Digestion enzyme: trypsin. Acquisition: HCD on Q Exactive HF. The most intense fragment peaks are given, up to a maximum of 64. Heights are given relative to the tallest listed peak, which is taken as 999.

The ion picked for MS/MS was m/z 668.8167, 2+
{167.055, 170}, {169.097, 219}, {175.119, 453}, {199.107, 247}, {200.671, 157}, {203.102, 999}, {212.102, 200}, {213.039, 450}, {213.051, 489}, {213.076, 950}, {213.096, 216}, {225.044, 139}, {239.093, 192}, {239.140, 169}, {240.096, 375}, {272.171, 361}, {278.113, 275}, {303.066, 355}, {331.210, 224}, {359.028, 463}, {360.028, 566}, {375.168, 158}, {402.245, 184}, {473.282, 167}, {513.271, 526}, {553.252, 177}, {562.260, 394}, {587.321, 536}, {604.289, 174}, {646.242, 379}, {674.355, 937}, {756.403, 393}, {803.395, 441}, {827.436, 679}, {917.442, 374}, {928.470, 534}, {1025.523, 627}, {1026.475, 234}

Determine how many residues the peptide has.
It contains 13 residues.

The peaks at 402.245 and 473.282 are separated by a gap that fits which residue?
The gap comes to 71.037. The residue that fits is alanine (A), residue mass 71.037.

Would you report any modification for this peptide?
No modification to report.

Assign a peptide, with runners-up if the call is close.
1) QQYNESGGAAGVR (near certain, 99%)

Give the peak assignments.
{"y(8)": 674.36, "y(7)": 587.32, "y(1)": 175.12, "y(9)": 803.40, "b(5)-NH3": 646.24, "b(2)-NH3": 240.10, "y(10)": 917.44, "y(3)": 331.21, "y(4)": 402.25, "y(5)": 473.28}

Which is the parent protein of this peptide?
Actin-related protein 6 (CHLRE_08g382590v5, A0A2K3DI49), residues 448 to 460.